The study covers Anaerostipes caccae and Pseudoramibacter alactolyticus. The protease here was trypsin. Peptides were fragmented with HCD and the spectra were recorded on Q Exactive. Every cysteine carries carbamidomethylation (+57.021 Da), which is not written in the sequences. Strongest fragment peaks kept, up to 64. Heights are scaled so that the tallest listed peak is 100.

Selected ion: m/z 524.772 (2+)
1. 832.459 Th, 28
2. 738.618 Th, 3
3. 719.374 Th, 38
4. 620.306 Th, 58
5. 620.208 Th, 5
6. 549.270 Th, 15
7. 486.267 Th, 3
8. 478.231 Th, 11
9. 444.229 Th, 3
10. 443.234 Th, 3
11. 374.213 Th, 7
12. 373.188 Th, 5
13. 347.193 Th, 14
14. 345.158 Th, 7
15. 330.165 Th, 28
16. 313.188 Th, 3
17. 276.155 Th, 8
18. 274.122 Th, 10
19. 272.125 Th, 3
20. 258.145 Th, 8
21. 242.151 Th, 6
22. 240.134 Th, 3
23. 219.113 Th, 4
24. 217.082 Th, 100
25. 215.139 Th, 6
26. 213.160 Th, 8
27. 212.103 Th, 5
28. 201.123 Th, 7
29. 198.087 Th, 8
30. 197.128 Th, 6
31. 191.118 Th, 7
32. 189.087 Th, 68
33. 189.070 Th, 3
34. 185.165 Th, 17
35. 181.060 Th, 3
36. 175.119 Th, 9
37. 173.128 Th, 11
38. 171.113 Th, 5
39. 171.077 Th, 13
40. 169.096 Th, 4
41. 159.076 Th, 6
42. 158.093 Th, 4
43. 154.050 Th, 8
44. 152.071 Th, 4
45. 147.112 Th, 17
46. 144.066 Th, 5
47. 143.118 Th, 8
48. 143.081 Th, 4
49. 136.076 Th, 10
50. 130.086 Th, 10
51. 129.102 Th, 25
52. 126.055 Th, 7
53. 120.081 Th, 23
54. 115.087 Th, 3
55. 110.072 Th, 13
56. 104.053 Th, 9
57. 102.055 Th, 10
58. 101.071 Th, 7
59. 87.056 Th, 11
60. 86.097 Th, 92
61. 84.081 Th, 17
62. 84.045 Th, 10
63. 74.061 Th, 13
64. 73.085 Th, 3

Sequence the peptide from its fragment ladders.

Precursor: m/z 524.772; charge: 2+; neutral mass: 1047.529 Da.

The y ions, taken from the C-terminus, build up from water plus a proton (19.018):
y1 147.112: +128.094 = K
y2 276.155: +129.043 = E
y3 347.193: +71.038 = A
y4 478.231: +131.038 = M
y5 549.270: +71.039 = A
y6 620.306: +71.036 = A
y7 719.374: +99.068 = V
y8 832.459: +113.085 = L/I
Step from the last y ion to MH+: 216.08 = possibly D + T, or E + S (order not shown)

b ions in order from the N-terminus, measured from a proton (1.007):
b2 217.082: +216.075 = possibly D + T, or E + S (order not shown)
b3 330.165: +113.083 = L/I

That gives <gap 216.075>LVAAMAEK; these steps do not settle the rest. Read L as L or I.

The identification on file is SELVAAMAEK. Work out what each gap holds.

- SE: calculated 216.075, observed 216.075
The whole peptide comes to 1047.527 Da, against 1047.529 measured.

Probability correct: 99%
Matched peaks: 84.045: E-H2O immonium, 84.081: K-NH3 immonium, 86.097: L/I immonium, 102.055: E immonium, 104.053: M immonium, 115.087: AA-CO internal, 129.102: y1-H2O, 130.086: y1-NH3, 143.081: AA internal, 143.118: VA-CO internal, 147.112: y1, 171.113: VA internal, 185.165: LV-CO internal, 189.087: a2, 213.160: LV internal, 217.082: b2, 242.151: VAA internal, 258.145: y2-H2O, 274.122: AAM internal, 276.155: y2, 330.165: b3, 345.158: AAMA internal, 347.193: y3, 373.188: VAAM internal, 478.231: y4, 549.270: y5, 620.306: y6, 719.374: y7, 832.459: y8